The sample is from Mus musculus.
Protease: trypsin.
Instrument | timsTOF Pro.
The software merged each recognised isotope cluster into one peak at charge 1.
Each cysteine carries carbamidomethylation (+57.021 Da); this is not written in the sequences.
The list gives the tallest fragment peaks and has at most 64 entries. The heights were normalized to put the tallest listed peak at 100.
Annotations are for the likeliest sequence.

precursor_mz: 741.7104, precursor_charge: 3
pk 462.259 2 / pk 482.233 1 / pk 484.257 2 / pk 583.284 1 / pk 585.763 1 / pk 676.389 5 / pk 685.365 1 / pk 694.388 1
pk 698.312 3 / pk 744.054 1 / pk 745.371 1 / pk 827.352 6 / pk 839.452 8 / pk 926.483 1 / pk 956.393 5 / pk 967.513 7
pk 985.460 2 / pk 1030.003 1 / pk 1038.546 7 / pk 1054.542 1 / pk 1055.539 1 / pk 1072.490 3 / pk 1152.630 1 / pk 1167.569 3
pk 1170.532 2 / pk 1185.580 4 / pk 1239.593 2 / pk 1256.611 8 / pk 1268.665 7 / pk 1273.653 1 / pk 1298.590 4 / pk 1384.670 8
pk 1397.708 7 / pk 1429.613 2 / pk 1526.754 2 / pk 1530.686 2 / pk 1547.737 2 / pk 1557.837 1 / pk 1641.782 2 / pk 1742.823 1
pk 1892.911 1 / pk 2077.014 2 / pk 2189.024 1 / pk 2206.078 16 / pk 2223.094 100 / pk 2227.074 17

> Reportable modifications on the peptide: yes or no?
Modified: yes (hydroxyisobutyrylation on K15).

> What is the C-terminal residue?
Lysine, i.e. K.

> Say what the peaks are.
ion	m/z
y(4)	462.259
y(5) +K(hib)	676.389
y(6) +Y	839.452
y(7) +Q	967.513
y(7)^2+	484.257
y(8) +A	1038.546
b(9)	985.460
b(10) +S	1072.490
b(11) +L	1185.580
b(12) +A	1256.611
b(13) +Q	1384.670
b(14) +Y	1547.737
b(18)	2077.014
b(11)-H2O	1167.569
b(12)-NH3	1239.593
b(18)-H2O^2+	1030.003

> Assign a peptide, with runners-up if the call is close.
LKNEGENEASLAQYK(hib)ESVK, good